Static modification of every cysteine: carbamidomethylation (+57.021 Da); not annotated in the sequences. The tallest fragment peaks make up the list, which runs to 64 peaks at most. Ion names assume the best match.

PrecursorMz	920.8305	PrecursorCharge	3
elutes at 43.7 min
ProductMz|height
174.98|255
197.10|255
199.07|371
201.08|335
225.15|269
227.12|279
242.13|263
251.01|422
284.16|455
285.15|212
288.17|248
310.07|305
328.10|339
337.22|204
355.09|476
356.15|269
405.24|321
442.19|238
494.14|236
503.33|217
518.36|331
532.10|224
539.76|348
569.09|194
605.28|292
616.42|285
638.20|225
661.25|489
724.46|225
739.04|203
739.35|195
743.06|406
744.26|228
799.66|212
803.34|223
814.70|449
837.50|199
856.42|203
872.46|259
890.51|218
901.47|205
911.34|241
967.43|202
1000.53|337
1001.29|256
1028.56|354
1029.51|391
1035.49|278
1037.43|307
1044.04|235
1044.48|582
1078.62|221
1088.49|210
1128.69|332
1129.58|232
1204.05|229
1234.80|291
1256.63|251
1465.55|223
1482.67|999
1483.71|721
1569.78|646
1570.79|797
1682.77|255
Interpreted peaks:
174.98  y1 +R
288.17  y2 +L
503.33  y4 +QS
616.42  y5 +L
872.46  y7 +QQ
1000.53  y8 +Q
1128.69  y9 +Q
1256.63  y10 +Q
1482.67  y12 +PE
1569.78  y13 +S
1682.77  y14 +L
967.43  y16 2+ +IH
1044.48  y18 2+ +PG
1204.05  y21 2+ +STM
242.13  b2 +KL
355.09  b3 +I
442.19  b4 +S
1078.62  b10
539.76  b10 2+
901.47  y15-H2O 2+
225.15  b2-NH3
337.22  b3-H2O
1483.71  y12 isotope
Top candidate: KLISTMPGIHLSPEQQQQQLQSLR
Est. probability: 99%
Next best: n/a
Modifications: none; Precursor mass error: -2.0 ppm; Matched intensity: 40%; From protein: Mediator of RNA polymerase II transcription subunit 9 (MED9, Q9NWA0); Protein's organism: Homo sapiens; Precursor neutral mass: 2759.470 Da; Stretches of unproven order: K1-L2, T5-M6, P7-G8, I9-H10, P13-E14, Q21-S22

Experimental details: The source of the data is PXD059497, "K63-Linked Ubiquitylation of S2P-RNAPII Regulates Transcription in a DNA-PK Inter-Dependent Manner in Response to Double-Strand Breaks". Sampled organism(s): Homo sapiens. Sample details: strain: U2OS; material: cell lysate immunoprecipitate; treatment: untreated control; antibody: control IgG; extract: immunoprecipitation, on-bead digestion. For digestion, trypsin was used. The peptide ions were fragmented by HCD; the mass spectrometer was Orbitrap Fusion Lumos. MS2 resolution: low (0.5 m/z tolerance).